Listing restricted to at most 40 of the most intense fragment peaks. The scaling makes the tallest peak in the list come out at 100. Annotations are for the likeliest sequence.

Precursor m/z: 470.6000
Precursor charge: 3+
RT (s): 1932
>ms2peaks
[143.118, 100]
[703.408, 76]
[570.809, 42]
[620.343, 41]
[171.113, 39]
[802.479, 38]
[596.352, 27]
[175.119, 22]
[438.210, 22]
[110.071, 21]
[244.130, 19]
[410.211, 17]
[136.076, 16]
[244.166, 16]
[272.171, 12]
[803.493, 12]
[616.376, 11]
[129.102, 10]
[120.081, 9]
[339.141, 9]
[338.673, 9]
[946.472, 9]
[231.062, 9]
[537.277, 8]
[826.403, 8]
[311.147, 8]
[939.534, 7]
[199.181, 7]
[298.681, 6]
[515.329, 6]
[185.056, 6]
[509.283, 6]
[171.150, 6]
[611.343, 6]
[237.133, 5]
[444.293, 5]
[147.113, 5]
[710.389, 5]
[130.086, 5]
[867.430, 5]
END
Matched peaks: {"175.12": "y(1) +R", "444.29": "y(4) +AVV", "515.33": "y(5) +A", "616.38": "y(6) +T", "703.41": "y(7) +S", "802.48": "y(8) +V", "939.53": "y(9) +H", "570.81": "y(12)(2+) +GGS", "620.34": "y(13)(2+) +V", "171.11": "b(2) +AV", "611.34": "y(13)-H2O(2+)", "143.12": "a(2)", "237.13": "internal-HV", "244.13": "internal-TAA", "339.14": "internal-GGSH", "110.07": "H immonium"}
Best match: AVVGGSHVSTAAVVR (prob. 99%)
Modifications: none
Calculated monoisotopic mass: 1408.7787 Da
Share of listed intensity explained: 65%
Bonds covered: 9 of 14
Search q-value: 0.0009
Protein: Probable D-lactate dehydrogenase, mitochondrial (LDHD, Q86WU2)
Location: 37-51
Taxon: Homo sapiens
Residues whose order the peaks leave open: A1-V2, G4-S6, A12-V14

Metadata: The origin of the sample is Homo sapiens. Conditions of this sample: material: laser-microdissected kidney biopsy tissue (FFPE); clinical group: idiopathic nephrotic syndrome. Proteins were proteolysed with trypsin. The mass spectrometer used was Orbitrap Exploris 480, with HCD as the fragmentation method.